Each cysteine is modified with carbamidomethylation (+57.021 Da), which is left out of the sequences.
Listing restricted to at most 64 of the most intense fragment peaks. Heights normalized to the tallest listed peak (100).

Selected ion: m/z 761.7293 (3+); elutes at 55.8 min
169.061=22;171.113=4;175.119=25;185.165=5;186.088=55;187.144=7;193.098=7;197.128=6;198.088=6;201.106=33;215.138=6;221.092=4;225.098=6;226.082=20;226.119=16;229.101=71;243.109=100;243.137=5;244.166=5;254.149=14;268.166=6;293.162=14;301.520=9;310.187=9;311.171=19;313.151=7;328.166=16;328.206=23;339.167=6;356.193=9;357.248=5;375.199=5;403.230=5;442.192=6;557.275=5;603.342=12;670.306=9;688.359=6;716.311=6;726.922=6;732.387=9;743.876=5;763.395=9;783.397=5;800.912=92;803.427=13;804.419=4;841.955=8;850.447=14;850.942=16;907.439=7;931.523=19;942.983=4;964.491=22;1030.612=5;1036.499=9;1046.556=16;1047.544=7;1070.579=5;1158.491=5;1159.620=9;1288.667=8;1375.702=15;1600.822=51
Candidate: GQGLPMVPQSEIDKAESIVER 99%
Modified residues: none
Chemical formula: C97H163N27O34S
Calculated mass: 2282.1576 Da
Precursor error: +3.7 ppm
Explained intensity: 75%
Backbone bonds with an ion: 15 of 20
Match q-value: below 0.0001
Precursor neutral mass: 2282.166 Da
Ion assignments:
169.061=22 [b2-NH3];171.113=4 [GL internal];175.119=25 [y1];185.165=5 [?];186.088=55 [b2];187.144=7 [?];193.098=7 [?];197.128=6 [VP internal];198.088=6 [?];201.106=33 [PM-CO internal];215.138=6 [?];221.092=4 [?];225.098=6 [b3-H2O];226.082=20 [b3-NH3];226.119=16 [PQ internal];229.101=71 [PM internal];243.109=100 [b3];243.137=5 [?];244.166=5 [?];254.149=14 [?];268.166=6 [GLP internal];293.162=14 [?];301.520=9 [?];310.187=9 [?];311.171=19 [?];313.151=7 [PQS internal];328.166=16 [?];328.206=23 [?];339.167=6 [b4-NH3];356.193=9 [b4];357.248=5 [?];375.199=5 [?];403.230=5 [y3];442.192=6 [PQSE internal];557.275=5 [?];603.342=12 [y5];670.306=9 [PQSEID internal];688.359=6 [y12^2];716.311=6 [?];726.922=6 [?];732.387=9 [y6];743.876=5 [y13-NH3^2];763.395=9 [?];783.397=5 [?];800.912=92 [y14^2];803.427=13 [y7];804.419=4 [?];841.955=8 [?];850.447=14 [y15^2];850.942=16 [y15^2+i];907.439=7 [?];931.523=19 [y8];942.983=4 [?];964.491=22 [y17^2];1030.612=5 [?];1036.499=9 [?];1046.556=16 [y9];1047.544=7 [?];1070.579=5 [?];1158.491=5 [?];1159.620=9 [y10];1288.667=8 [y11];1375.702=15 [y12];1600.822=51 [y14]

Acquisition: The sample was sourced from Streptomyces peucetius subsp. caesius. The industrial Streptomyces peucetius strain G001 was engineered with aclarubicin and rhodomycin pathway genes and a dnrS deletion to produce N,N-dimethylated anthracyclines. Label-free quantitative proteomics of the engineered strain MAG304, grown in E1 medium and harvested after 2, 3 or 4 days, was used to check whether the P450 DoxA is abundant enough. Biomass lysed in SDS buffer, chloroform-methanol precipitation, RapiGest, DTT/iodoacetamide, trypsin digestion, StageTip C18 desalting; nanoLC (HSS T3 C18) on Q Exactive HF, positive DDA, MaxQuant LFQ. The proteins underwent trypsin digestion. Fragment spectra were generated by HCD and measured on Q Exactive HF.